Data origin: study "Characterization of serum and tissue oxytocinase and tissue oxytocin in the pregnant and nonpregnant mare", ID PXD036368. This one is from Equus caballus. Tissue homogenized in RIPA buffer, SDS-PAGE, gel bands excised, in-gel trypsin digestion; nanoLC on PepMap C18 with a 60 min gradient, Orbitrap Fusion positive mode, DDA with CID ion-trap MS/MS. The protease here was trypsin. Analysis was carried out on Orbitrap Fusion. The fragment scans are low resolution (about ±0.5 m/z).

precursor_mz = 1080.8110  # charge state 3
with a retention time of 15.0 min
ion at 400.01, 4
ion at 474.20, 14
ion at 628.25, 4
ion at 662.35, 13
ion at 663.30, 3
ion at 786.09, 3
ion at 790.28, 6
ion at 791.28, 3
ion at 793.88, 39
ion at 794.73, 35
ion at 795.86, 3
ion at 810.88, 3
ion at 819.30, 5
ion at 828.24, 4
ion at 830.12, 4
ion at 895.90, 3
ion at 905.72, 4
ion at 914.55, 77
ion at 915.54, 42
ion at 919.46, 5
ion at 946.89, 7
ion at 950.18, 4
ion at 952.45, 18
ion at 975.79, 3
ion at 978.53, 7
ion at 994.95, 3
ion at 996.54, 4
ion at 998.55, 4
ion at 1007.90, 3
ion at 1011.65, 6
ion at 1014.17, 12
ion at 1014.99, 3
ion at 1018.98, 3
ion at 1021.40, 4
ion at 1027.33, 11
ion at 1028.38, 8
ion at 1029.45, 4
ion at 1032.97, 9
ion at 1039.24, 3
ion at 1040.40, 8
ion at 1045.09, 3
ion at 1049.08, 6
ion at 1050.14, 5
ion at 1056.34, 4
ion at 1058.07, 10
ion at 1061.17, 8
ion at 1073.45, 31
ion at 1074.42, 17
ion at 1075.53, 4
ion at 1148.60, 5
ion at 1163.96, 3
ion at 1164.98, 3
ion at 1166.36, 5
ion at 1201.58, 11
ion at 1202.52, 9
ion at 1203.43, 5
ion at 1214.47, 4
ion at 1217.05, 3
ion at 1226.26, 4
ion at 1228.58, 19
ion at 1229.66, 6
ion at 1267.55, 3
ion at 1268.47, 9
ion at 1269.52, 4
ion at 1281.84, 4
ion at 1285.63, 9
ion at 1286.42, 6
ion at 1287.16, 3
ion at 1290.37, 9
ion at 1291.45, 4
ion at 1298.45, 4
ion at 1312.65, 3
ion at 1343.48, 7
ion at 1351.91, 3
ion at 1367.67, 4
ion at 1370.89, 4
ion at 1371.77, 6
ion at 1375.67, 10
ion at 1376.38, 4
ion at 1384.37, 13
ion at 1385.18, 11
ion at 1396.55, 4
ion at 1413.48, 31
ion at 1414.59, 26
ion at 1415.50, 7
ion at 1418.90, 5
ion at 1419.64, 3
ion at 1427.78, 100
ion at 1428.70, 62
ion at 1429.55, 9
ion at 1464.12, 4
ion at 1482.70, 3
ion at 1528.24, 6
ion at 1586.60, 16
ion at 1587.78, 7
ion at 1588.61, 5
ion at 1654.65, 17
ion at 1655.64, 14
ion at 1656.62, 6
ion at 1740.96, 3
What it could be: {"GSNGAP(+15.99)GNDGAKGDAGAP(+15.99)GAP(+15.99)GSQGAP(+15.99)GLQGMP(+15.99)GER": "30%"}
Observed mass: 3239.411 Da
Peaks accounted for:
474.20,y4
662.35,y6
663.30,y6 13C
790.28,y7
791.28,y7 13C
793.88,y16++
914.55,y19++ or y30+++
952.45,y31+++
978.53,y21++
1014.17,y22++
1032.97,y34+++
1049.08,b25++
1073.45,y10
1074.42,y10 13C
1163.96,y25++
1201.58,y12
1202.52,y12 13C
1214.47,b14
1267.55,b15-H2O
1268.47,b15-NH3
1269.52,b15-NH3 13C
1285.63,y28++ or b15
1290.37,b30++
1384.37,b32++
1396.55,b17-NH3
1413.48,b17
1414.59,b17 13C
1427.78,y31++
1586.60,y16
1587.78,y16 13C
1654.65,b20
1655.64,b20 13C